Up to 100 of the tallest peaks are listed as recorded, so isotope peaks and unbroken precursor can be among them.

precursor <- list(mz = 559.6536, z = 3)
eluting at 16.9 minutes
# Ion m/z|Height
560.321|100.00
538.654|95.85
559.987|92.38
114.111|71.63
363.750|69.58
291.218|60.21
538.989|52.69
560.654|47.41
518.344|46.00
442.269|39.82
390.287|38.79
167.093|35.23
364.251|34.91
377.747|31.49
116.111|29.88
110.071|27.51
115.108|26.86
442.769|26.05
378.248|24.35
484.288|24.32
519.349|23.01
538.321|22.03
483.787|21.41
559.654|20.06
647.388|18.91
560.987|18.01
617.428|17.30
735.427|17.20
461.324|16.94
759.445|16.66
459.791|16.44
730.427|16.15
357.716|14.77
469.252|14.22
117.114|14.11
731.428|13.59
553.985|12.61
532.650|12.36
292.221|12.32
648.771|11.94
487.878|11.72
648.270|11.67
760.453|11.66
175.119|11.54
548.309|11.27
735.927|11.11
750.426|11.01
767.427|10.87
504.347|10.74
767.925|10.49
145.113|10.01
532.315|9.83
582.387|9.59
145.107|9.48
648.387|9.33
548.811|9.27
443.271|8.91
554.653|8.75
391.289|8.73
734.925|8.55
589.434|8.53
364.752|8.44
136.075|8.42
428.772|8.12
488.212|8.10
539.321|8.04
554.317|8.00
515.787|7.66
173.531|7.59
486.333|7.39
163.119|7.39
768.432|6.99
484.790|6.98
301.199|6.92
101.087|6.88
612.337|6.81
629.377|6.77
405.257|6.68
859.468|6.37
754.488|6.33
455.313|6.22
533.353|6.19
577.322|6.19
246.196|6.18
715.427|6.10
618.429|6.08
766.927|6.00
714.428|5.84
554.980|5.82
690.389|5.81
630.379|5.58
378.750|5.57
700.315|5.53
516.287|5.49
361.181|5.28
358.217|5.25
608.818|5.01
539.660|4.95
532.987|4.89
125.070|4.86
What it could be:
1) (itraq4)-SK(itraq4)LHEM(ox)EGAVK(itraq4), 99%
Chemical formula: C64[13C]9H125N18[15N]3O21S
Theoretical neutral mass: 1675.9293 Da
Share of listed intensity explained: 41%
Bonds covered: 9 of 10
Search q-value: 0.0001
From protein: Myosin-11 (MYH11, P35749)
Protein positions: 1799-1809
Organism: Homo sapiens
Peak labels: 110.07 = imm. H, 114.11 = reporter, 115.11 = reporter, 116.11 = reporter, 117.11 = reporter, 291.22 = y1, 292.22 = y1 isotope, 377.75 = b4^2, 378.25 = b4^2 isotope, 378.75 = b4^2 2nd isotope, 390.29 = y2, 391.29 = y2 isotope, 442.27 = b5^2, 442.77 = b5^2 isotope, 443.27 = b5^2 2nd isotope, 461.32 = y3, 486.33 = b2-H2O, 504.35 = b2, 515.79 = b6^2, 516.29 = b6^2 isotope, 518.34 = y4, 519.35 = y4 isotope, 538.32 = precursor-CH4SO^3, 553.99 = precursor-NH3^3, 554.32 = precursor-NH3^3 isotope, 554.65 = precursor-NH3^3 2nd isotope, 559.65 = precursor^3, 589.43 = a3, 608.82 = b8^2, 617.43 = b3, 618.43 = b3 isotope, 629.38 = y5-H2O, 630.38 = y5-H2O isotope, 647.39 = y5, 648.39 = y5 isotope, 730.43 = y6-CH4SO, 731.43 = y6-CH4SO isotope, 754.49 = b4, 859.47 = y7-CH4SO

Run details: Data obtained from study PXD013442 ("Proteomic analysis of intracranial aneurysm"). Biological source: Homo sapiens. Sample details: material: brain vessel tissue; groups in itraq mix: control and three intracranial aneurysm subgroups (pooled). Peptides were generated by digestion with trypsin. For these measurements the instrument was LTQ Orbitrap and fragmentation was done by HCD.